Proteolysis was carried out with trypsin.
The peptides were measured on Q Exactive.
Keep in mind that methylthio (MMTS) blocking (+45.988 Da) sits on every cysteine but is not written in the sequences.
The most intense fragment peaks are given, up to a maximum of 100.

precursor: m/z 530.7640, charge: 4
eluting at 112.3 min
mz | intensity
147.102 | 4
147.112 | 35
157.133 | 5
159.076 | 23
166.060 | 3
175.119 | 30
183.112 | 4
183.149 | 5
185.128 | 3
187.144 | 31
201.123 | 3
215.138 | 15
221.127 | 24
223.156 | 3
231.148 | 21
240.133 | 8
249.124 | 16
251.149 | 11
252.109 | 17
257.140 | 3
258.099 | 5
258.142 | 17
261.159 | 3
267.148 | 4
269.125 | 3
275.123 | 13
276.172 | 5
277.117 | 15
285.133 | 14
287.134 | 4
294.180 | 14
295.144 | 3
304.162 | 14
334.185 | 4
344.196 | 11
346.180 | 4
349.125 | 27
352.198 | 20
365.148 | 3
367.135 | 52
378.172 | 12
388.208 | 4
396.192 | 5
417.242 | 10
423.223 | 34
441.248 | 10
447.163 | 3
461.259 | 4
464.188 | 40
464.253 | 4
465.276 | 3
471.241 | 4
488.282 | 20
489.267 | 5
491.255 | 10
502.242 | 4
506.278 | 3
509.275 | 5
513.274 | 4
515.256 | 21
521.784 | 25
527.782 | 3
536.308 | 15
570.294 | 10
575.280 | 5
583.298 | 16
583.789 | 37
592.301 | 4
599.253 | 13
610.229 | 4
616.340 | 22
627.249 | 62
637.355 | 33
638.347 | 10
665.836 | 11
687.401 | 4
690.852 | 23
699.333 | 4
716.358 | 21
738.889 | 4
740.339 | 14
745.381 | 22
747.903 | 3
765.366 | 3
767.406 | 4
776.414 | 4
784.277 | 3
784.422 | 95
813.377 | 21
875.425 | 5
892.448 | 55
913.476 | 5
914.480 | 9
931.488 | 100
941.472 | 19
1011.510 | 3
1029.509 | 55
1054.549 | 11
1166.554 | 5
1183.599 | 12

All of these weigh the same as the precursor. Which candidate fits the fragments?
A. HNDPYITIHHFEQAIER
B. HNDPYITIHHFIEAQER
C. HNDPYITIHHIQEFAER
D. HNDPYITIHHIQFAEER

Answer: A

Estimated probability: 99%
Interpreted peaks: 175.119 y1+; 252.109 b2+; 287.134 y2-NH3+; 304.162 y2+; 334.185 internal-TIH-H2O; 349.125 b3-H2O+; 352.198 internal-TIH; 367.135 b3+; 388.208 internal-IHH; 417.242 y3+; 447.163 b4-NH3+; 464.188 b4+; 488.282 y4+; 502.242 b12+++; 515.256 y8++; 575.280 y9-NH3++; 583.789 y9++; 599.253 a5+; 610.229 b5-NH3+; 616.340 y5+; 627.249 b5+; 690.852 y11++; 738.889 y12-NH3++; 740.339 b6+; 745.381 y6+; 875.425 y7-NH3+; 892.448 y7+; 1011.510 y8-H2O+; 1029.509 y8+; 1166.554 y9+